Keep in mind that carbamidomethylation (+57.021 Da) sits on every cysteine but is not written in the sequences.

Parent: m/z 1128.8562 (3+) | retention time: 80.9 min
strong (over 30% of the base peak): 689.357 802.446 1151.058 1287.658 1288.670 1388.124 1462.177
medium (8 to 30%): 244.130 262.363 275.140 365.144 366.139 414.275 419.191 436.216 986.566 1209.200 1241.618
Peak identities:
mz,ion
244.130,internal-SGV
365.144,b(4)
689.357,y(6)
802.446,y(7)
986.566,y(9)
1151.058,y(19)(2+)
1287.658,y(11)
1288.670,y(11) 13C
Proposed peptide: GYSGVFPDCTPCHQCFALWDAIIGELTNR
Confidence in the match: low
Neutral mass: 3383.547 Da

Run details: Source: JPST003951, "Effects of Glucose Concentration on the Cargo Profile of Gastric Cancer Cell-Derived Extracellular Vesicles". Source species: Mus musculus. Sample details: strain: GAN-KP gastric cancer cells; material: extracellular vesicles from conditioned medium. The peptides result from digestion with trypsin. Data were collected on Q Exactive.